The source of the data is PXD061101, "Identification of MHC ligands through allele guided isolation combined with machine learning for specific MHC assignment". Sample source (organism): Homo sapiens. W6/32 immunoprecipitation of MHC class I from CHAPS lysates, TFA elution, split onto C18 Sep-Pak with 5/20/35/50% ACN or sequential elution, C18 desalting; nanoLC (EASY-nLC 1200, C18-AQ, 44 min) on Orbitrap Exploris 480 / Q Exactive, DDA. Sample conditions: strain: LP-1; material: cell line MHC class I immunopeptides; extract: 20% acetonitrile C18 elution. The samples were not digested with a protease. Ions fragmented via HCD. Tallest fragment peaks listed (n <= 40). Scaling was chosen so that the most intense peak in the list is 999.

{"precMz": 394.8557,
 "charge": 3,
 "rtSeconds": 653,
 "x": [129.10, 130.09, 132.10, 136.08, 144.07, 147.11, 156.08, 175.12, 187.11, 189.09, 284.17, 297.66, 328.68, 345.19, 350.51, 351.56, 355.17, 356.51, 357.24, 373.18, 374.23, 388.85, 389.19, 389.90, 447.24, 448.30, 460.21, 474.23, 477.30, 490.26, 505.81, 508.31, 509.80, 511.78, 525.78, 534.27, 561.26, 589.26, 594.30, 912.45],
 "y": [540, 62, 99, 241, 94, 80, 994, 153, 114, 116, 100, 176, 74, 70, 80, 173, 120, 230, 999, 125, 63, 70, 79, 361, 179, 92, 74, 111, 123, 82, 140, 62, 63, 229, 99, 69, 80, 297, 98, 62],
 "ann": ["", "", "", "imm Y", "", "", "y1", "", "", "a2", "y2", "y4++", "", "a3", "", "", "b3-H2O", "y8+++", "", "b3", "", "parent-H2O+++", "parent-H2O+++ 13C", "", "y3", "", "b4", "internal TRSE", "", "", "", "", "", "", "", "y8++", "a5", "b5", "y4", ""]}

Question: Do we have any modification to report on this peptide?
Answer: No.

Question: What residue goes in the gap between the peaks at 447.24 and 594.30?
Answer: The distance between the peaks is 147.06, which fits the residue mass of phenylalanine (F), 147.07.

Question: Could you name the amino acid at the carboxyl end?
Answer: H (histidine).

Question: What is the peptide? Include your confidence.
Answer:
- DTRSEFYKH - 99%